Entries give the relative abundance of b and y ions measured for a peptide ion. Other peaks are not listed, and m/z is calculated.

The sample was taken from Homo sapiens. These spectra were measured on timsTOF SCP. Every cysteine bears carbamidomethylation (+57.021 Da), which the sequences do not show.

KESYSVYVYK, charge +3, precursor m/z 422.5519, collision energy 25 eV
286.658 42 y4(2+)
298.140 19 b5(2+)
310.176 100 y2
345.177 47 b3
409.245 59 y3
508.240 48 b4
572.308 77 y4
595.272 59 b5
671.376 32 y5
694.341 27 b6

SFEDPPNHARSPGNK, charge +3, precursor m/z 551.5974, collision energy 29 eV
235.108 68 b2
364.150 14 b3
415.230 28 y4
539.281 26 y10(2+)
587.807 100 y11(2+)
645.321 36 y12(2+)
668.307 18 b12(2+)
709.842 32 y13(2+)
729.400 19 y7

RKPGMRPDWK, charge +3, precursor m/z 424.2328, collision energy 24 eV
333.192 50 y2
363.713 36 b6(2+)
412.240 38 b7(2+)
448.219 33 y3
469.753 100 b8(2+)
493.747 27 y8(2+)
545.272 23 y4
562.793 3 b9(2+)
570.318 24 b5
832.413 9 y6
986.488 8 y8

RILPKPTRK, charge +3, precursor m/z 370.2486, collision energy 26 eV
383.277 100 b3
404.262 69 y3
501.314 84 y4
608.424 76 b5
629.409 74 y5
839.546 46 y7

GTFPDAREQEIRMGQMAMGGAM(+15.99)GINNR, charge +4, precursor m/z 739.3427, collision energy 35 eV
289.162 70 y2
403.198 53 b4
453.217 90 y9(2+)
516.289 60 y4
518.737 100 y10(2+)
554.255 59 y11(2+)
573.310 71 y5
720.346 38 y6
745.363 32 b7
791.383 7 y7
848.404 70 y8
905.426 66 y9
959.949 87 b17(2+)
1276.579 55 b24(2+)
1276.583 17 y23(2+)

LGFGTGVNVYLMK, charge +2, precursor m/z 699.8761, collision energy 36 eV
278.153 83 y2
318.181 70 b3
375.203 68 b4
391.237 100 y3
476.250 58 b5
533.272 68 b6
554.301 79 y4
632.340 29 b7
653.369 43 y5
746.383 35 b8
767.412 62 y6
845.452 23 b9
866.480 33 y7
923.502 60 y8
1008.515 15 b10
1024.550 15 y9
1081.571 62 y10

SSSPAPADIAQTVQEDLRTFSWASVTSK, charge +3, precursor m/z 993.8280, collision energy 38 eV
262.103 27 b3
359.156 40 b4
430.193 100 b5
521.293 17 y5
592.330 41 y6
598.283 16 b7
691.875 30 y12(2+)
713.310 24 b8
826.394 24 b9
877.939 20 y15(2+)
897.431 25 b10
927.473 32 y16(2+)
1025.490 23 b11
1077.545 22 y19(2+)
1101.537 20 b21(2+)
1113.557 22 y10
1126.537 23 b12
1134.087 31 y20(2+)
1275.645 31 y23(2+)
1359.690 23 y25(2+)

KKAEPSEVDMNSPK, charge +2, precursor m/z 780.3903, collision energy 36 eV
244.166 71 y2
257.197 100 b2
331.198 60 y3
457.277 78 b4
576.281 75 y5
691.308 54 y6
770.404 65 b7
919.419 66 y8
1103.504 8 y10
1232.546 8 y11
1303.583 18 y12

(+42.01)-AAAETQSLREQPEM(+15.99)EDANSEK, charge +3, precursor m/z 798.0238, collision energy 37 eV
239.119 19 y4(2+)
256.129 27 b3
385.172 64 b4
470.190 56 y8(2+)
477.230 39 y4
486.219 50 b5
548.267 37 y5
583.237 100 y10(2+)
614.278 50 b6
663.294 31 y6
789.839 61 y13(2+)
792.337 30 y7
846.381 30 y14(2+)
889.897 51 y15(2+)
939.372 37 y8
953.926 66 y16(2+)
1004.450 75 y17(2+)
1068.415 27 y9
1068.971 66 y18(2+)
1099.538 21 b10
1104.490 30 y19(2+)
1165.468 25 y10

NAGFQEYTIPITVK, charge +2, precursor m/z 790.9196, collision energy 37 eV
243.109 55 b3
347.229 47 y3
390.177 66 b4
460.313 70 y4
518.236 89 b5
557.366 100 y5
647.278 37 b6
670.450 33 y6
771.497 75 y7
810.342 39 b7
934.561 56 y8
1024.473 7 b9
1063.603 65 y9
1191.662 73 y10
1234.610 31 b11
1338.730 27 y11
1395.752 35 y12